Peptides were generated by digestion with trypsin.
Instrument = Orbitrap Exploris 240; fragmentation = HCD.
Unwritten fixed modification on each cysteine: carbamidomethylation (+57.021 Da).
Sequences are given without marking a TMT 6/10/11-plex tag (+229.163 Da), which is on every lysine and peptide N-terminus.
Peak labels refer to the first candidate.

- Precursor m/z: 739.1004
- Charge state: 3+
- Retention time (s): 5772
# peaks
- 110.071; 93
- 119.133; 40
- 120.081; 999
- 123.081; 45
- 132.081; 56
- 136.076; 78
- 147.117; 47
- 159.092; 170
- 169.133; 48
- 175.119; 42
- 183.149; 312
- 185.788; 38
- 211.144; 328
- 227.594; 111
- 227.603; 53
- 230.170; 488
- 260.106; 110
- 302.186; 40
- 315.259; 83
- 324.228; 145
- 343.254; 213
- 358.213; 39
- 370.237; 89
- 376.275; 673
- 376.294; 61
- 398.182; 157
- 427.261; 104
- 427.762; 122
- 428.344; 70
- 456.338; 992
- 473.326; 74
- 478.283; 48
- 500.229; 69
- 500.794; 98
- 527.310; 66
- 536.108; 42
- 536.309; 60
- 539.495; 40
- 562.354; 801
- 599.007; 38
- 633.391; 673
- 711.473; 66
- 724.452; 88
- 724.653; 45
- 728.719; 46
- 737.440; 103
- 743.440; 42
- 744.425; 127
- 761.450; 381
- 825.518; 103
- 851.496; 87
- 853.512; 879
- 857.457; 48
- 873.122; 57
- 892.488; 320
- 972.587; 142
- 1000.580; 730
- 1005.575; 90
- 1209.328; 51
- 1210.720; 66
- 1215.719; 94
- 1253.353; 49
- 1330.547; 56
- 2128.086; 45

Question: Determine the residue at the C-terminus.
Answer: Lysine (K).

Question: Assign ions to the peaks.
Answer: 120.081: imm. F | 159.092: imm. W | 183.149: int(IP-CO) | 211.144: int(IP) | 230.170: intact tag | 260.106: int(MQ) | 315.259: a1 | 324.228: int(PLL) | 343.254: b1 | 358.213: int(FPL) | 376.275: y1 | 398.182: int(PWN) | 428.344: a2 | 456.338: b2 | 562.354: y2 | 633.391: y3 | 743.440: y4-H2O | 744.425: y4-NH3 | 761.450: y4 | 825.518: a5 | 853.512: b5 | 892.488: y5 | 972.587: a6 | 1000.580: b6 | 1005.575: y6 | 1210.720: b8 | 1215.719: y8

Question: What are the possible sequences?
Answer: IIPWNFPLLMQAWK
P(correct): 99%
Competing matches: none

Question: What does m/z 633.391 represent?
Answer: m/z 633.391 represents y3, namely the last 3 residues (AWK), charge 1+.

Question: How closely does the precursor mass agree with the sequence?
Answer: The theoretical value, m/z 739.1004, yields a relative error of 0.0 ppm.

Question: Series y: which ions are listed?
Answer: y1, y2, y3, y4, y5, y6 and y8.